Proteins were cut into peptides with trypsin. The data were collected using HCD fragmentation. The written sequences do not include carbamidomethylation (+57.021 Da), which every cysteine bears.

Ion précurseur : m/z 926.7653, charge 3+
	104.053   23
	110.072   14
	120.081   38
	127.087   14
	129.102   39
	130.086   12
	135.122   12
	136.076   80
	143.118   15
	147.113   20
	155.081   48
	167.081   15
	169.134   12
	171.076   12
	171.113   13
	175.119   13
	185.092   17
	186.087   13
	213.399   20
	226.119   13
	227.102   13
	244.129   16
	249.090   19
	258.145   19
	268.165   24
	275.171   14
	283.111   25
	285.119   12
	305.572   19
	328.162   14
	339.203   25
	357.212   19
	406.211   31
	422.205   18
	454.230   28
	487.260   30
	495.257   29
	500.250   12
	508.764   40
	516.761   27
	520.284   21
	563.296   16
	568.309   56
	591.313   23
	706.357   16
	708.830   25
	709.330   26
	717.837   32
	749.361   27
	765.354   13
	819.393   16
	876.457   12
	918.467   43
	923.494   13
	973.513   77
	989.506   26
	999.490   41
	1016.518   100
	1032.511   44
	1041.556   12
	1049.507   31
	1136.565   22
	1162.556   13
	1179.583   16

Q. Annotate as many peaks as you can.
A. y1 +K 147.113 | y2 +Q 275.171 | y3 +M 406.211 | y4 +R[+0.9840] 563.296 | y6 +AD 749.361 | y9 +PGI 1016.518 | y9++ 508.764 | y10 +Y 1179.583 | b2 +KD 244.129 | b3 +L 357.212 | b5 +YA 591.313 | b7 +NN 819.393 | b8 +V 918.467 | b9 +M 1049.507 | y1-H2O 129.102 | y1-NH3 130.086 | y2-NH3 258.145 | y9-NH3 999.490 | y9-NH3++ 500.250 | y10-NH3 1162.556 | b2-H2O 226.119 | b2-NH3 227.102 | b3-H2O 339.203 | b14-H2O++ 717.837 | internal PG-CO 127.087 | internal GI-CO 143.118 | internal PG 155.081 | internal GI 171.113 | internal AN 186.087 | internal TM[+15.9949] 249.090 | internal PGI 268.165 | internal NNV 328.162 | internal PGIAD 454.230 | imm M 104.053 | imm Y 136.076

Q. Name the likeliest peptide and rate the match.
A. {"KDLYANNVMSGGTTM[+15.9949]YPGIADR[+0.9840]MQK": 0.85}

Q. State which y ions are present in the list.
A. y1, y2, y3, y4, y6, y9 and y10.